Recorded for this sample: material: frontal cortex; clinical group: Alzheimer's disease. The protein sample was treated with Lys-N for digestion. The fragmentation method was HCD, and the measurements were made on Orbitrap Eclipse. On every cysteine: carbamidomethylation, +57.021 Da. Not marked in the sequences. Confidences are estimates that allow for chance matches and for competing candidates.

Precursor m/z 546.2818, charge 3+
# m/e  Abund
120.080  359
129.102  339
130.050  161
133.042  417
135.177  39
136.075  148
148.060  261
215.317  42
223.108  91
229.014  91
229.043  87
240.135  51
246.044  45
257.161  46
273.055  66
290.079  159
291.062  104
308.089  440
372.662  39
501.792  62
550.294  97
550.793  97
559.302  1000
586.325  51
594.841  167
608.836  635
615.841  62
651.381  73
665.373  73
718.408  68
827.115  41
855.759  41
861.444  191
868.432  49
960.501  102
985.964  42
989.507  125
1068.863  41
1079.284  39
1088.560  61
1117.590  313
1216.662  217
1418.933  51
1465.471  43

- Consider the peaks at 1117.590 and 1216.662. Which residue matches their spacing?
  Between the peaks lies a gap of 99.072, matching valine (V), for which the residue mass is 99.068.

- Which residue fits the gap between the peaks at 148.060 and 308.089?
  The two peaks differ by 160.029; this matches cysteine (C) with carbamidomethylation, residue mass 160.031.

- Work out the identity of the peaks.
  y1 +E = 148.060 | y2 +C = 308.089 | b2 +KQ = 257.161 | b8 2+ = 501.792 | b9 +D = 1117.590 | b9 2+ = 559.302 | b10 +V = 1216.662 | b10 2+ = 608.836 | b11 2+ +I = 665.373 | y1-H2O = 130.050 | y2-H2O = 290.079 | b2-NH3 = 240.135 | b2-H2O 2+ = 120.080 | b9-H2O 2+ = 550.294 | b9-NH3 2+ = 550.793 | immonium C(cam) = 133.042

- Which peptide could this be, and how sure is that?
  KQTFERLVDVICE
How sure: 99%
Could also be: none

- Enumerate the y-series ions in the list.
  y1 and y2.

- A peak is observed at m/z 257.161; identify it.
  Peak at m/z 257.161, assigned b2: the first 2 residues (KQ), charge 1+.

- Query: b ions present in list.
  b2, b8, b9, b10 and b11.